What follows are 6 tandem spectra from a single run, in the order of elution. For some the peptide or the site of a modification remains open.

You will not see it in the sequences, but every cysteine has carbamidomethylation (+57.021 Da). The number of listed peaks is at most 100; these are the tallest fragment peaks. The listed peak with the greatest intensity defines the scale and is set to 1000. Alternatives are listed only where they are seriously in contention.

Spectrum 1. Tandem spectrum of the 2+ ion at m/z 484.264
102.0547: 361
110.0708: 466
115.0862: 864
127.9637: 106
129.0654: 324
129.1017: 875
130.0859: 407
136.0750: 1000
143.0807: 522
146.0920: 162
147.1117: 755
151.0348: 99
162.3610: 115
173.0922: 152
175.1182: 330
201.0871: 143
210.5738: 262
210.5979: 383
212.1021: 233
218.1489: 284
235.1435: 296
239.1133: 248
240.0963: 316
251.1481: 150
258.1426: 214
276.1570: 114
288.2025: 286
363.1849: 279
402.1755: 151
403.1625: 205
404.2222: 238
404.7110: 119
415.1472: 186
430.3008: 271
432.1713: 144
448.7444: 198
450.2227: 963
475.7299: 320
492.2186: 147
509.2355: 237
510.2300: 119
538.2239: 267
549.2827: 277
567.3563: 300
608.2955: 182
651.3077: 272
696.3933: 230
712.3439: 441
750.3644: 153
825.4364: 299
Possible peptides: {"AAEEHLVAK": 0.99}
Theoretical neutral mass: 966.5134 Da | Explained intensity: 47%
Fragment annotation: 129.1017 = y1-H2O | 115.0862 = a2 | 147.1117 = y1 | 143.0807 = b2 | 110.0708 = imm. H | 130.0859 = y1-NH3 | 102.0547 = imm. E | 567.3563 = y5 | 825.4364 = y7 | 218.1489 = y2 | 651.3077 = b6 | 430.3008 = y4 | 538.2239 = b5 | 404.2222 = y7-H2O²⁺ | 509.2355 = internal-EEHL | 696.3933 = y6 | 448.7444 = y8²⁺ | 750.3644 = b7 | 404.7110 = y7-NH3²⁺ | 510.2300 = a5

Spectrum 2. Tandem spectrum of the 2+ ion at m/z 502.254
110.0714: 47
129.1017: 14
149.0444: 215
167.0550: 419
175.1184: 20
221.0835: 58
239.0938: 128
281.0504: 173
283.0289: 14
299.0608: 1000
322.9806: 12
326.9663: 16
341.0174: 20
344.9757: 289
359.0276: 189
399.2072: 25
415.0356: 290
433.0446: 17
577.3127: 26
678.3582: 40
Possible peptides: {"TSHTSIMAR": 0.80, "something else": 0.20}
Fragment annotation: 110.0714 = imm. H | 678.3582 = y6 | 577.3127 = y5 | 399.2072 = y7-H2O²⁺ | 175.1184 = y1

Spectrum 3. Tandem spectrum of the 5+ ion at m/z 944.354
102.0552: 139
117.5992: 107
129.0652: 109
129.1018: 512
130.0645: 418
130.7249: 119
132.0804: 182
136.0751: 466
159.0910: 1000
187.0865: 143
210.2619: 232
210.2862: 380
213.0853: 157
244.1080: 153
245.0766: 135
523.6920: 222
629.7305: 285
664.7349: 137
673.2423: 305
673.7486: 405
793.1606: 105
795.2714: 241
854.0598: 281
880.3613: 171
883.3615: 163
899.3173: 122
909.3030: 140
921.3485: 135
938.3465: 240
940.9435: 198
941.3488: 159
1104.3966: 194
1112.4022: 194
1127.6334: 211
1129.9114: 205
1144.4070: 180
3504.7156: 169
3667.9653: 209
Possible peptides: not identified

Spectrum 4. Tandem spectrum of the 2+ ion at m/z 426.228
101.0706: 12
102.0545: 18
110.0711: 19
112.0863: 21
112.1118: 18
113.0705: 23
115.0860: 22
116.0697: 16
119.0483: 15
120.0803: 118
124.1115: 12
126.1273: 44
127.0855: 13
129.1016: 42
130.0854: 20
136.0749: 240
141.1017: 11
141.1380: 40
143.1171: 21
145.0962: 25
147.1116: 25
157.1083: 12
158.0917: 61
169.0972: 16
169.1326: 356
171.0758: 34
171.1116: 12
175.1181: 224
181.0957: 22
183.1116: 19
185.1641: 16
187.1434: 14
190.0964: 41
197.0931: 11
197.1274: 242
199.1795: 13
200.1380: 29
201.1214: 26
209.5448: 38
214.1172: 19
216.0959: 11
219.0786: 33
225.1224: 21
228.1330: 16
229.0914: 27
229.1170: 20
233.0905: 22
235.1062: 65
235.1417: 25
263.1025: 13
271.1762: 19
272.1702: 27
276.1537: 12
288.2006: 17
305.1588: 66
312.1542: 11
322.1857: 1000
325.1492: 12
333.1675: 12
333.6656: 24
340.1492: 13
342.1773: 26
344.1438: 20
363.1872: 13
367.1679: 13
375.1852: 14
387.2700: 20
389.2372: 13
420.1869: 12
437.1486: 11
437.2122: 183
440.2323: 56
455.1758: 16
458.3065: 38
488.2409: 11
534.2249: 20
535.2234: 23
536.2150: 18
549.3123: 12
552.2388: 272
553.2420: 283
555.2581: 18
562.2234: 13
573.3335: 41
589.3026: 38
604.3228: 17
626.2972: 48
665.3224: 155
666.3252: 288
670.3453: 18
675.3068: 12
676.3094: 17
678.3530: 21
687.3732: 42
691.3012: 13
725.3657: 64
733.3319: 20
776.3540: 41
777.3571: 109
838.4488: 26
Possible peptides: no reliable match

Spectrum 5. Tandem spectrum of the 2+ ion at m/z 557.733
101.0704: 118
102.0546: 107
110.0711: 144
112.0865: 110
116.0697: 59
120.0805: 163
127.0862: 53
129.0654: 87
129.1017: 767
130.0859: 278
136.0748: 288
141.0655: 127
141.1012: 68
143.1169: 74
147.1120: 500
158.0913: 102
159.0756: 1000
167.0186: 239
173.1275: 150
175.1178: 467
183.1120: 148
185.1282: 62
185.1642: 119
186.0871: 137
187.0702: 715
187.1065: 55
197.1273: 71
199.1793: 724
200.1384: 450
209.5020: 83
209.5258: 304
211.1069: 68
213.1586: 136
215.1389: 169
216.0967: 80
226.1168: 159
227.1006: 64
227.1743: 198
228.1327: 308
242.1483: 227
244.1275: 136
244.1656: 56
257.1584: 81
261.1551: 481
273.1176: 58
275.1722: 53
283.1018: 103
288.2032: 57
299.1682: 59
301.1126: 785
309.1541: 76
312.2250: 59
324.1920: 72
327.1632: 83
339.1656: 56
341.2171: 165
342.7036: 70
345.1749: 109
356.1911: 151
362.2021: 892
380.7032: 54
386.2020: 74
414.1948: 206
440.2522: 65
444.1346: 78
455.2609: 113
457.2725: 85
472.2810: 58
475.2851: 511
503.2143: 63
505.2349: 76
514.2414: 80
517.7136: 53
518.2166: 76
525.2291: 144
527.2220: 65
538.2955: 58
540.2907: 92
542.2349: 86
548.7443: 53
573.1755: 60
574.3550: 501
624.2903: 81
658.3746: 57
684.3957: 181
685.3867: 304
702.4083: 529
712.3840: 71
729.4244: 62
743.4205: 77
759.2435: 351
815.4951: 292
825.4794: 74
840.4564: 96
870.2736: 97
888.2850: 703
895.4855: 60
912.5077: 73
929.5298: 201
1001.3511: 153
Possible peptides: no peptide assigned
Seems to contain ions of: DANLQVITNK (2+, m/z 558.31): 147.1120 = y1 | 187.0702 = b2 | 261.1551 = y2 | 301.1126 = b3 | 362.2021 = y3 | 475.2851 = y4 | 574.3550 = y5 | 815.4951 = y7

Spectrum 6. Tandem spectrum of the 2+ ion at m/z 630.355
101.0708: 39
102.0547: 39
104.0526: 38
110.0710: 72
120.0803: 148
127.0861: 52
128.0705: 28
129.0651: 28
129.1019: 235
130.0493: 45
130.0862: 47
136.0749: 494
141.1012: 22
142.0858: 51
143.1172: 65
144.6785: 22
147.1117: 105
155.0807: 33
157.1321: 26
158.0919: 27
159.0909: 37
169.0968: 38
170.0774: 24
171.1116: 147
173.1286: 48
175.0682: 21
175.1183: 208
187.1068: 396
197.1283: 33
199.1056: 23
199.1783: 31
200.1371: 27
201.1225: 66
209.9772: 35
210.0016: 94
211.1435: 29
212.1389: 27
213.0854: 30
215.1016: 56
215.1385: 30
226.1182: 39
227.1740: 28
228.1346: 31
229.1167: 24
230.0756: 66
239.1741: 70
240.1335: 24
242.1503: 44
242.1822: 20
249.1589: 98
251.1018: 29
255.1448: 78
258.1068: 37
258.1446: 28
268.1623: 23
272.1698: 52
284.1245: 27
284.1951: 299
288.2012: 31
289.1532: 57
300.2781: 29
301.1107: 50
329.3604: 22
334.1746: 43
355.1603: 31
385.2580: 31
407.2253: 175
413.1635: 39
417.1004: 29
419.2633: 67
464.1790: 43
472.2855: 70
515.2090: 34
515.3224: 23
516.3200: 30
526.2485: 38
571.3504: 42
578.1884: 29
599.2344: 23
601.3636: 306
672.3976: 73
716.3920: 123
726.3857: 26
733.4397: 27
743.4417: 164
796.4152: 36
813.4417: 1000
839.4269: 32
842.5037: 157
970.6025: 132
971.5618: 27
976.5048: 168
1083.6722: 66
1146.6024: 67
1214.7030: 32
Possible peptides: {"LGLYPDAEILR": 0.98}
Theoretical neutral mass: 1258.6921 Da | Explained intensity: 46%
Fragment annotation: 813.4417 = y7 | 136.0749 = imm. Y | 601.3636 = y5 | 284.1951 = b3 | 175.1183 = y1 | 407.2253 = y7²⁺ | 976.5048 = y8 | 171.1116 = b2 | 716.3920 = y6 | 1146.6024 = y10 | 143.1172 = a2 | 334.1746 = internal-GLY | 102.0547 = imm. E | 413.1635 = internal-PDAE | 526.2485 = internal-PDAEI | 796.4152 = y7-NH3 | 288.2012 = y2 | 199.1783 = internal-IL-CO | 213.0854 = internal-PD | 227.1740 = internal-IL | 158.0919 = y1-NH3 | 284.1245 = internal-PDA

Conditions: Protease: trypsin. Instrument | Q Exactive HF-X.